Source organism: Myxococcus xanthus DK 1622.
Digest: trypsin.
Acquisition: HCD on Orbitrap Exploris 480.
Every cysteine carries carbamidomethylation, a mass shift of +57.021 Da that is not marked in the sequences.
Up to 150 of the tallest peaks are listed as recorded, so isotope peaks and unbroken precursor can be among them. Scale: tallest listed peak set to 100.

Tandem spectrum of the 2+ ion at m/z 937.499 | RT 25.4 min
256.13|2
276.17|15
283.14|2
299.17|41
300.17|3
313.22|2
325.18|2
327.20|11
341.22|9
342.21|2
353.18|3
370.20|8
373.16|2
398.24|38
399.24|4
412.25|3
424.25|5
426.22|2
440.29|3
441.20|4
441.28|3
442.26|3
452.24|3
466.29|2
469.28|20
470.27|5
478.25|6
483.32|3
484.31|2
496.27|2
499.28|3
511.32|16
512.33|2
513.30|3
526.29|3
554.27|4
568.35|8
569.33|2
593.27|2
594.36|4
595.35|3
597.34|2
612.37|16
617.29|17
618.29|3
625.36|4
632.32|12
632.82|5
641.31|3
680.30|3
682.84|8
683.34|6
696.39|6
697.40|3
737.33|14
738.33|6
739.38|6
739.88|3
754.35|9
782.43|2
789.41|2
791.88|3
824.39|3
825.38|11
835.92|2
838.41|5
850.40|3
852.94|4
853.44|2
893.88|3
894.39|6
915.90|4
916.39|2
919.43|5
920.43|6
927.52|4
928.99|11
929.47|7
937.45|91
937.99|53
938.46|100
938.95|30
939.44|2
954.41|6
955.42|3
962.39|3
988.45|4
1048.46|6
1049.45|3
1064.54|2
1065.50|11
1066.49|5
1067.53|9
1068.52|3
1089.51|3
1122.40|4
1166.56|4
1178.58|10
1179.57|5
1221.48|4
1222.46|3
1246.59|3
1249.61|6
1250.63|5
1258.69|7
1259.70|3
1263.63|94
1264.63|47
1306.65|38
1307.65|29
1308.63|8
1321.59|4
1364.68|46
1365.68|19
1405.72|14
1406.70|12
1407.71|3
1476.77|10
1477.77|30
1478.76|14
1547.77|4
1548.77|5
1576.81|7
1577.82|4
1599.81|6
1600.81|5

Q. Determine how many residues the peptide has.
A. The peptide is 19 residues long.

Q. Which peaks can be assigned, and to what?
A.
ion	m/z
int(VQA)	299.17
b4	398.24
y13	1306.65
y13 iso1	1307.65
b5	469.28
y7	737.33
y14	1405.72
prec-NH3²⁺	928.99
y10	1065.50
b3	327.20
y11	1178.58
y15	1476.77
int(VGAI)	341.22
b6	568.35
y4	478.25
b8	696.39
y12	1249.61
y9-NH3	920.43
y10-NH3	1048.46
y9-H2O	919.43
y16 iso1	1548.77
y16	1547.77
b7	625.36
int(VQA) iso1	300.17
b8 iso1	697.40
y6	680.30
int(IQSL)	442.26
b5-NH3	452.24
y8	850.40
a5	441.28
y5	593.27

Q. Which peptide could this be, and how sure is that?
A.
1. VVQAAVGAIQSLGSDTTEK | 0.99

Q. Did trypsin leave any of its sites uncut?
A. It has none.